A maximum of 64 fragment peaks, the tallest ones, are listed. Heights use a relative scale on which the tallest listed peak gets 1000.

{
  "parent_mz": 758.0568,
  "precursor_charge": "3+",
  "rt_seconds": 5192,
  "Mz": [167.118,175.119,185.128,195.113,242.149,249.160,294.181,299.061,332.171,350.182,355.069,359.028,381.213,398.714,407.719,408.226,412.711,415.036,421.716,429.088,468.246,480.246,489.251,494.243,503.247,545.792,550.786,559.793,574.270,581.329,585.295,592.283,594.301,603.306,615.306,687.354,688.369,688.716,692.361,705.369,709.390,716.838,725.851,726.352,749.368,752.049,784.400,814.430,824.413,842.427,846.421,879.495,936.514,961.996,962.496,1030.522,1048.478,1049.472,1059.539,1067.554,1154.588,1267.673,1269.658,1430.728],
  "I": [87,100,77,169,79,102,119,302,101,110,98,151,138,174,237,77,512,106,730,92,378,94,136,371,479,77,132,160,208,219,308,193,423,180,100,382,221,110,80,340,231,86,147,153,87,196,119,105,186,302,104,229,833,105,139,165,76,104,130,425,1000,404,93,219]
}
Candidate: (ac)-LGHNQLHYLSMGGLQISSFK (prob. 55%); alternatively anything else (prob. 45%)
Neutral mass: 2271.149 Da
Ion assignments: 294.181 (y(2)) | 381.213 (y(3)) | 468.246 (y(4)) | 581.329 (y(5)) | 709.390 (y(6)) | 879.495 (y(8)) | 936.514 (y(9)) | 1067.554 (y(10)) | 1154.588 (y(11)) | 1267.673 (y(12)) | 1430.728 (y(13)) | 784.400 (y(14)++) | 961.996 (y(17)++) | 1030.522 (y(18)++) | 350.182 (b(3)) | 592.283 (b(5)) | 705.369 (b(6)) | 842.427 (b(7)) | 421.716 (b(7)++) | 503.247 (b(8)++) | 559.793 (b(9)++) | 603.306 (b(10)++) | 725.851 (b(13)++) | 846.421 (b(15)++) | 692.361 (y(6)-NH3) | 195.113 (b(2)-H2O) | 332.171 (b(3)-H2O) | 574.270 (b(5)-H2O) | 687.354 (b(6)-H2O) | 824.413 (b(7)-H2O) | 412.711 (b(7)-H2O++) | 494.243 (b(8)-H2O++) | 550.786 (b(9)-H2O++) | 594.301 (b(10)-H2O++) | 716.838 (b(13)-H2O++) | 185.128 (a(2)) | 814.430 (a(7)) | 752.049 (prec-H2O+++) | 242.149 (int(QL)) | 726.352 (b(13)++ isotope) | 962.496 (y(17)++ isotope)

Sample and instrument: Source species: Mus musculus. Sample details: strain: C57BL/6; material: jejunum enterocytes. Proteolytic enzyme: trypsin. MS/MS fragmentation: HCD.